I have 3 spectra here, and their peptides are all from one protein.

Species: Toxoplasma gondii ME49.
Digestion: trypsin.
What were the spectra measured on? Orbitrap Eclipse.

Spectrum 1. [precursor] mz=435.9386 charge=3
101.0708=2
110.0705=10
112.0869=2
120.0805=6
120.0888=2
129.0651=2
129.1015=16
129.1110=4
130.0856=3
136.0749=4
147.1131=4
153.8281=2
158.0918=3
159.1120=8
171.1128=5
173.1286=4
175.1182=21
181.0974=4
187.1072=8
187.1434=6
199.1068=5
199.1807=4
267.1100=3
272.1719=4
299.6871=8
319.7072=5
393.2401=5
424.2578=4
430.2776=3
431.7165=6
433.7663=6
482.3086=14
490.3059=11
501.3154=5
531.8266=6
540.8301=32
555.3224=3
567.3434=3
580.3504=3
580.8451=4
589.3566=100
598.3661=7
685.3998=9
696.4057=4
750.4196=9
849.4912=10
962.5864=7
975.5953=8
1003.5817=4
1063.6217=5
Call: KPTIVERPPIR
Estimated confidence: 99%
Ion assignments: R-NH3 immonium 112.0869, y1-NH3 158.0918, internal PT-CO 171.1128, y1 175.1182, internal PT-H2O 181.0974, internal PT 199.1068, y5 2+ 319.7072, y10 3+ 393.2401, y7 2+ 433.7663, y4 482.3086, y8 2+ 490.3059, y9-H2O 2+ 531.8266, y9 2+ 540.8301, y10-H2O 2+ 580.3504, y10-NH3 2+ 580.8451, y10 2+ 589.3566, internal PTIVER 696.4057, y6-NH3 750.4196, y7-NH3 849.4912, y8-NH3 962.5864, y9-NH3 1063.6217
Looks chimeric with: SVSPAGVVR [z=2] - b2 187.1072, y4 430.2776, y5 501.3154, y6 598.3661, y7 685.3998

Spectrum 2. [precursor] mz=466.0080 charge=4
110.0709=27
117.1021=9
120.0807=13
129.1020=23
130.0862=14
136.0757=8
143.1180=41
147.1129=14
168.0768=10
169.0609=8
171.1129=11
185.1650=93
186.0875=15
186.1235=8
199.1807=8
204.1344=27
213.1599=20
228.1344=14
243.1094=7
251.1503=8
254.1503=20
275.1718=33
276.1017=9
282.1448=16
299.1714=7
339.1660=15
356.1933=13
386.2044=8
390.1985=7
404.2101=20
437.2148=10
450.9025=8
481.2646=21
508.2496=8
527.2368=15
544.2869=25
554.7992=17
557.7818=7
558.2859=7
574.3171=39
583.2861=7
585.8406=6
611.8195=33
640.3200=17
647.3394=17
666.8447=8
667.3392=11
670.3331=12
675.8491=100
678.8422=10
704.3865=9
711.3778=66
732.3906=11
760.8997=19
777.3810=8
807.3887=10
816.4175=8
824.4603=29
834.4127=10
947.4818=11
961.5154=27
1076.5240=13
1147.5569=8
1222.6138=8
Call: IVQGIGANFHIHGLEAGK
Estimated confidence: 99%
Ion assignments: H immonium 110.0709, F immonium 120.0807, y1-H2O 129.1020, y1-NH3 130.0862, internal GI-CO 143.1180, y1 147.1129, internal GI 171.1129, a2 185.1650, internal QG 186.0875, y2-H2O 186.1235, y2 204.1344, b2 213.1599, internal VQ 228.1344, internal GAN 243.1094, internal HI 251.1503, y3 275.1718, internal QGI 299.1714, y7 2+ 356.1933, y4-H2O 386.2044, y4 404.2101, internal HGLE 437.2148, y13 3+ 450.9025, y9 2+ 481.2646, y10 2+ 554.7992, y6 574.3171, y11 2+ 611.8195, y12 2+ 647.3394, y13-H2O 2+ 666.8447, y13-NH3 2+ 667.3392, y13 2+ 675.8491, y7 711.3778, y14 2+ 732.3906, y15 2+ 760.8997, y16-NH3 2+ 816.4175, y8 824.4603, y9 961.5154

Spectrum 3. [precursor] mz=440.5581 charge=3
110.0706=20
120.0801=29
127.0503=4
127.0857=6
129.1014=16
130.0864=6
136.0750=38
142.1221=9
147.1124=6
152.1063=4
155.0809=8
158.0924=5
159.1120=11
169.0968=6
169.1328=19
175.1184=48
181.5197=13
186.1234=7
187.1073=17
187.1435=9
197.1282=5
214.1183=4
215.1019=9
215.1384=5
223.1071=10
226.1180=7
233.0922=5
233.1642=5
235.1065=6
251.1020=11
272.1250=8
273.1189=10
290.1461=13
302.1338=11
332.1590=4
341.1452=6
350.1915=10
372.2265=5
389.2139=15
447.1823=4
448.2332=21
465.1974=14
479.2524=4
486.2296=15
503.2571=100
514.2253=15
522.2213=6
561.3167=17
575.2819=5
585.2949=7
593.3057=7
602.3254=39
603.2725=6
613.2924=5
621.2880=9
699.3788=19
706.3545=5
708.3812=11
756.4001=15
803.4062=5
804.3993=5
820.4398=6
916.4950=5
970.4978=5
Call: YSVDVGPVNVDR
Estimated confidence: 99%
Ion assignments: internal GP-CO 127.0857, Y immonium 136.0750, internal GP 155.0809, y1-NH3 158.0924, internal SV-CO 159.1120, internal SV-H2O 169.0968, internal PV-CO 169.1328, y1 175.1184, internal VN-CO 186.1234, internal SV 187.1073, internal PV 197.1282, internal VN 214.1183, internal VD 215.1019, a2 223.1071, b2-H2O 233.0922, b2 251.1020, internal DVG 272.1250, y2-NH3 273.1189, y2 290.1461, internal SVD 302.1338, b3-H2O 332.1590, y6 2+ 350.1915, y3 389.2139, b4-H2O 447.1823, b4 465.1974, y4-NH3 486.2296, y4 503.2571, y5-NH3 585.2949, y5 602.3254, b6-H2O 603.2725, b6 621.2880, y6 699.3788, y7 756.4001, y9 970.4978

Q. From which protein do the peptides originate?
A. Uncharacterized protein (TGME49_214575, A0A125YQL5).

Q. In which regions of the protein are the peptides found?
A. KPTIVERPPIR (7-17), YSVDVGPVNVDR (22-33), IVQGIGANFHIHGLEAGK (41-58).

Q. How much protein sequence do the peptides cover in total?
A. 41 of its 92 residues (45%).